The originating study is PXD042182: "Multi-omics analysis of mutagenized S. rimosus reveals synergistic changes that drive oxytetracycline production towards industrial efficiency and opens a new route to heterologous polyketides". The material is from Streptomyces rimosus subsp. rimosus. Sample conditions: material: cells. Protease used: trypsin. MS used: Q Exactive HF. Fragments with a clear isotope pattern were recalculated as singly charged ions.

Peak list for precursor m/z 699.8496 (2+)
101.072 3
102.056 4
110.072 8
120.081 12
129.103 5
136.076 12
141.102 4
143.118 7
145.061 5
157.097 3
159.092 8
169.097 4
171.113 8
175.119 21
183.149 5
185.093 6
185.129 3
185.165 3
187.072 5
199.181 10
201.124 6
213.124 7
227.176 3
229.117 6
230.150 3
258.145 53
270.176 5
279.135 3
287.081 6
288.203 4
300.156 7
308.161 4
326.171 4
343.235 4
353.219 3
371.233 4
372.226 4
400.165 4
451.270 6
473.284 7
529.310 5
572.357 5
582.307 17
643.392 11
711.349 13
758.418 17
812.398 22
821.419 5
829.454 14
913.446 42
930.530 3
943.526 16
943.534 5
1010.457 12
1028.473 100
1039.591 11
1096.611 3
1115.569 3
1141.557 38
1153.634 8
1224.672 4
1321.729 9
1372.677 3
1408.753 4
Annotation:
1028.47	y8
258.15	b3
913.45	y7
1141.56	y9
812.40	y6
175.12	y1
582.31	y4
711.35	y5
1010.46	y8-H2O
136.08	imm(Y)
199.18	int. LI-CO
171.11	int. GL
143.12	int. GL-CO
201.12	int. ID-CO
451.27	y3
229.12	int. ID
145.06	b2
102.06	imm(E)
288.20	y2
343.24	a4
371.23	b4
353.22	b4-H2O
227.18	int. LI
230.15	a3
Hits:
* SGLIDTTEMYLR	firm
Modified residues: none; Elemental formula: C60H99N15O21S; Theoretical neutral mass: 1397.6861 Da; Precursor error: -1.0 ppm; Matched intensity: 62%; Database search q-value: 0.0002; Taxon: Streptomyces rimosus; Precursor neutral mass: 1397.685 Da